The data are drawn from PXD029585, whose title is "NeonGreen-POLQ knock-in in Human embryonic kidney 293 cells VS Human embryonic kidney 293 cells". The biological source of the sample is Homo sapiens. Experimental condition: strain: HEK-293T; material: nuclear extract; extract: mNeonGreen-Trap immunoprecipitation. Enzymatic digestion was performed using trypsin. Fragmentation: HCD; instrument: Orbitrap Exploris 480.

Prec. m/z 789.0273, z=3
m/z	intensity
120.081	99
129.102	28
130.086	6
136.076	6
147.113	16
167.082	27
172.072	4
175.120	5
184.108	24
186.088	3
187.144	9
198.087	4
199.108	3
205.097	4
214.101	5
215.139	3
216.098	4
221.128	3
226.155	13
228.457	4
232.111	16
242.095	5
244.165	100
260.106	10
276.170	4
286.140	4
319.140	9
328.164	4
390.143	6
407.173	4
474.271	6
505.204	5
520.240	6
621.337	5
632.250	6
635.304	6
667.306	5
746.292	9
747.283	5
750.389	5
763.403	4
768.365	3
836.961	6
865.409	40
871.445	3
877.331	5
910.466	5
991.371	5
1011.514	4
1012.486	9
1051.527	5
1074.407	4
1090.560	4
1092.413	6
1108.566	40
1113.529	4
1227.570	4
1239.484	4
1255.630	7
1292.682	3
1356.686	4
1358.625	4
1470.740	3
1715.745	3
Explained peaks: 120.081: Imm-F, 129.102: y1-18, 130.086: y1-17, 147.113: y1, 172.072: internal GN, 186.088: internal NA, 198.087: internal NT-18, 199.108: internal PT, 205.097: internal FG, 216.098: internal NT, 226.155: y2-18, 232.111: a2, 242.095: b2-18, 244.165: y2, 260.106: b2, 276.170: internal FK, 319.140: internal FGN, 407.173: b3, 474.271: internal PTFK, 520.240: internal KFED, 621.337: internal PTFKF, 632.250: b6-17, 635.304: y5, 746.292: b7-18, 747.283: b7-17, 763.403: y6, 877.331: b8-18, 910.466: y7, 991.371: b9-18, 1011.514: y8, 1090.560: y9-18, 1108.566: y9, 1239.484: b11-18, 1255.630: y10, 1356.686: y11
Suggested sequence: QMFGNADMNTFPTFKFEDPK, probability 99%
Precursor error: +1.9 ppm | Explained intensity: 68% | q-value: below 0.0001 | Source protein: ATP synthase peripheral stalk subunit F6, mitochondrial (ATP5PF, P18859) | Protein positions: 80-99 | Measured neutral mass: 2364.060 Da